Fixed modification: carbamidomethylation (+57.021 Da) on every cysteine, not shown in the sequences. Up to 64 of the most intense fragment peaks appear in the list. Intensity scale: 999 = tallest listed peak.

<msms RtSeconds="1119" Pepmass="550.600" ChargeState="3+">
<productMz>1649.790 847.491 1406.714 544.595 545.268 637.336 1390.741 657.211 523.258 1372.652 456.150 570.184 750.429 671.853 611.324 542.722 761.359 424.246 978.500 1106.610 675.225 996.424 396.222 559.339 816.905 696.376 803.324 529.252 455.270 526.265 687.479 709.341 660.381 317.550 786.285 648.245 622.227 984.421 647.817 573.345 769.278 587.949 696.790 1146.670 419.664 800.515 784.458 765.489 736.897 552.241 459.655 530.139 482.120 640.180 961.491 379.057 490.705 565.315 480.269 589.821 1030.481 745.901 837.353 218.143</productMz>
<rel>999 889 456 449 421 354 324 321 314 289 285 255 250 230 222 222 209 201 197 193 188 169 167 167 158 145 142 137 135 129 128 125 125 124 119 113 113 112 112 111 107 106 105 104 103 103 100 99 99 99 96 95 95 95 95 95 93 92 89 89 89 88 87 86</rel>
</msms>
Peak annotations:
424.25: y7^2
455.27: int PLLM
544.60: precursor-18^3
570.18: b5-18
573.35: y5-64
637.34: y5
657.21: b6-18
675.23: b6
750.43: y6
786.29: b7-17
803.32: b7
847.49: y7
996.42: b9-17
1406.71: y12
1649.79: precursor
Peptide: QDNDDSKPLLMVM(+15.99)K (uncertain, 50%) or QDNDDSKPLLM(+15.99)VMK (outside chance, 35%)

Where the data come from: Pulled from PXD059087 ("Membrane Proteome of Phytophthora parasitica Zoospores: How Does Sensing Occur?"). The sample is from Phytophthora nicotianae. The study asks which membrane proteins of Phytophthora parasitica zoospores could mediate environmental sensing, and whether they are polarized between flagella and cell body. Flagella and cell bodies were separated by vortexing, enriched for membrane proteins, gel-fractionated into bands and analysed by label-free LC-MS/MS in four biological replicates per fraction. Conditions of this sample: material: zoospore cell body membrane fraction; time: zoospore stage; medium: V8 liquid medium, then 2% water agar for 7 days, zoospores released in water; extract: membrane-enriched (Mem-PER), SDS-PAGE gel band in-gel tryptic digest. Cleaved with trypsin. Note that the instrument was timsTOF Pro.